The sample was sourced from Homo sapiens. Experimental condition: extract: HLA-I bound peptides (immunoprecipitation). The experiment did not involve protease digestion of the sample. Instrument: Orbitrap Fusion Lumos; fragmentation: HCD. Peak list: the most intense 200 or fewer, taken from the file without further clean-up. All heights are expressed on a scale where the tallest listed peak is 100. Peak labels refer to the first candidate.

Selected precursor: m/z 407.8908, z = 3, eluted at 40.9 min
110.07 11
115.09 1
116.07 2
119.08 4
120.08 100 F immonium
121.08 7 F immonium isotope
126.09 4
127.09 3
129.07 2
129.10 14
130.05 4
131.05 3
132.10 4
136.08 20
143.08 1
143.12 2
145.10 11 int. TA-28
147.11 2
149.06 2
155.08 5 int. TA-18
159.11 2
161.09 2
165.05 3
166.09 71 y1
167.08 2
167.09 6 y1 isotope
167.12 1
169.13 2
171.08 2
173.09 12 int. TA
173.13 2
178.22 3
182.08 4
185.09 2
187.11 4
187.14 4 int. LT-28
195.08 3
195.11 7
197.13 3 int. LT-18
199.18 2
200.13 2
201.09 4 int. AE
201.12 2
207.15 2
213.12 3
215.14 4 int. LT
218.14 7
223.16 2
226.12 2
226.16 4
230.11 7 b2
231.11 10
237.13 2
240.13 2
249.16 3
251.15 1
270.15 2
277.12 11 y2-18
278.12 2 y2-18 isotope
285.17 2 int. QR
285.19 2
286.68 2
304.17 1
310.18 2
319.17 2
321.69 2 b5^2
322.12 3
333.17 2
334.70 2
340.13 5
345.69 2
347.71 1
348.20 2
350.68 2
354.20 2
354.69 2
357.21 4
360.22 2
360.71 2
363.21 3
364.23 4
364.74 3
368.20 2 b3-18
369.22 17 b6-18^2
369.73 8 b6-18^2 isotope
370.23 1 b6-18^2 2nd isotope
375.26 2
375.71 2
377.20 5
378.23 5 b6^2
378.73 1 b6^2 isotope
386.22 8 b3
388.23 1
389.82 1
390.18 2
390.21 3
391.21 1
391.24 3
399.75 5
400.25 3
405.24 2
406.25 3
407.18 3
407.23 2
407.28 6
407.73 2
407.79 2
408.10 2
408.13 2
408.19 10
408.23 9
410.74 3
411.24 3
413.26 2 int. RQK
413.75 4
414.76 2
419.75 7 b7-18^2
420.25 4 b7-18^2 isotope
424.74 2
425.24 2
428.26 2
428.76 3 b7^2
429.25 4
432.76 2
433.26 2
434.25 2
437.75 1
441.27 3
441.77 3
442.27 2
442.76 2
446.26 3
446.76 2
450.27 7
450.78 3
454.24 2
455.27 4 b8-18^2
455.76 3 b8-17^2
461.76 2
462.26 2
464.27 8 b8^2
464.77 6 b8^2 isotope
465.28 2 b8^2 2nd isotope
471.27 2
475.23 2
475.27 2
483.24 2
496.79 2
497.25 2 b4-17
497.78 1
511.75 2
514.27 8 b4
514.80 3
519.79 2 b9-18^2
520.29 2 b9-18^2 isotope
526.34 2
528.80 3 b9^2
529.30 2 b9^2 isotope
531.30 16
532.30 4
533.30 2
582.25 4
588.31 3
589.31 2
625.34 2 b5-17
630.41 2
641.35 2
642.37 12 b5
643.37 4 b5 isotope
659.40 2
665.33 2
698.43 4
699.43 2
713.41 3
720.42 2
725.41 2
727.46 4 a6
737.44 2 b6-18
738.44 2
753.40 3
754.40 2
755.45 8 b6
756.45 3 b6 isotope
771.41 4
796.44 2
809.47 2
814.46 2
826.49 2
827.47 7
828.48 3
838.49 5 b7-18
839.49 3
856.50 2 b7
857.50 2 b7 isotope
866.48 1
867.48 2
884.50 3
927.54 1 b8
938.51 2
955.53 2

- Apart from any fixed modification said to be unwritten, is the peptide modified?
  No.

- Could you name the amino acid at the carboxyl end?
  Phenylalanine, symbol F.

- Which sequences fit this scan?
  TQRQKLTAEF
Match probability: 0.99

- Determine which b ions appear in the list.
  b2, b3, b4, b5, b6, b7, b8 and b9.

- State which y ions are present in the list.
  y1.